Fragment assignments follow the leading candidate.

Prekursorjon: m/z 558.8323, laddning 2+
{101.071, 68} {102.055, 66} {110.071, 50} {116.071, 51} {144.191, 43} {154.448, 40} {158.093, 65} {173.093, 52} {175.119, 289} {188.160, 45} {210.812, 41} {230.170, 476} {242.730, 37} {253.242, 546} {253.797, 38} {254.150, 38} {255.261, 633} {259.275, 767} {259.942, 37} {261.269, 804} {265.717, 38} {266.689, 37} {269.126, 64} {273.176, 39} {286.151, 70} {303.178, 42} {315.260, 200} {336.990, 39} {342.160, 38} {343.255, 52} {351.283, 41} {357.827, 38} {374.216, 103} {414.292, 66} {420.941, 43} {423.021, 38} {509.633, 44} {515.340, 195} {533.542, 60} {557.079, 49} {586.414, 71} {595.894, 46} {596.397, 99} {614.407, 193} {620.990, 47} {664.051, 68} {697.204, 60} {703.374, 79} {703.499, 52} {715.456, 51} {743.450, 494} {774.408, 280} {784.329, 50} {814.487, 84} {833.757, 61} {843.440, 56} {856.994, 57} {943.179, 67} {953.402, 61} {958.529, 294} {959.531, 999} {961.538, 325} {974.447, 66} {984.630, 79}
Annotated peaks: 175.119 [y1 +R], 303.178 [y2 +Q], 374.216 [y3 +A], 703.374 [y6 +TVE], 774.408 [y7 +A], 343.255 [b1 +[TMT6plex]-I], 414.292 [b2 +A], 515.340 [b3 +T], 614.407 [b4 +V], 743.450 [b5 +E], 814.487 [b6 +A], 158.093 [y1-NH3], 286.151 [y2-NH3], 596.397 [b4-H2O], 315.260 [a1], 586.414 [a4], 715.456 [a5], 101.071 [imm. Q], 102.055 [imm. E], 230.170 [whole tag]
Possible identities:
- [TMT6plex]-IATVEAQR (prob. 99%)
PTMs: a TMT 6/10/11-plex tag on the N-terminus; Theoretical neutral mass: 1115.6502 Da; Intensity explained: 33%; From protein: Dynein regulatory complex protein 10 (MGAL_10B024129, A0A8B6FYM7); Residues whose order the peaks leave open: none

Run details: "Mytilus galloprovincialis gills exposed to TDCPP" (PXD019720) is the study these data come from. Sample species: Mytilus galloprovincialis. Recorded for this sample: run type: fraction series; material: gills; mixed conditions: control, solvent control (acetone) and TDCPP 10 µg/L at 7 and 28 days; extract: high pH reversed-phase peptide fraction; fraction: fraction 3. The protease here was trypsin. For these measurements the instrument was LTQ Orbitrap Elite.